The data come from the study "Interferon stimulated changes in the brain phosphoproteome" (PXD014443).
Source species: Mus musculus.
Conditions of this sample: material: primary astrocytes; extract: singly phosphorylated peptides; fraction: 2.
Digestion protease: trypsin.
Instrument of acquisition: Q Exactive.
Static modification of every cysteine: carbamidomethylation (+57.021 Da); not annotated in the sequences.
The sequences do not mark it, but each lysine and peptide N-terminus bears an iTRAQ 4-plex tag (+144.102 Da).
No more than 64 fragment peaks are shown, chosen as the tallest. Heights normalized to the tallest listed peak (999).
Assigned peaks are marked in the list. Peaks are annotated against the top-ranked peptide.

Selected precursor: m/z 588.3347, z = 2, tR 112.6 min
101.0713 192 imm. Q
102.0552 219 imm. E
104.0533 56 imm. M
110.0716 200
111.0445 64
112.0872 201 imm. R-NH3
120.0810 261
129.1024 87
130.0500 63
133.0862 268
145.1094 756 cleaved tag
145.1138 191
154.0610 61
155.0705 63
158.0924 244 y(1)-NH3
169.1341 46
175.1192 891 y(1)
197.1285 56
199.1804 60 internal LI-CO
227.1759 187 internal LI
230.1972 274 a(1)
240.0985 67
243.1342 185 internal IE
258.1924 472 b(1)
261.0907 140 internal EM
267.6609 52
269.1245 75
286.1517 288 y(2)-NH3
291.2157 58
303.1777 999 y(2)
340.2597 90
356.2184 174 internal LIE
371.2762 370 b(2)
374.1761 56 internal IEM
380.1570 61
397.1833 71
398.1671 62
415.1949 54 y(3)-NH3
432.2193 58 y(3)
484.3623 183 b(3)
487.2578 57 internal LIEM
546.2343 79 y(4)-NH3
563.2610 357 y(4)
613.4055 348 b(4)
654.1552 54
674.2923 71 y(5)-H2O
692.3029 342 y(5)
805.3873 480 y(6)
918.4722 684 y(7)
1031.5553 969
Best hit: LLIEMEQR (almost certain)
PTMs: only the fixed ones
Calculated monoisotopic mass: 1174.6502 Da
Mass error: +4.0 ppm
Intensity explained: 74%
Bond coverage: 7 of 7
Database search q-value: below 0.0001
From protein: Creatine kinase B-type (Ckb, Q04447)
Neutral mass: 1174.655 Da
Residues the ladder does not order: none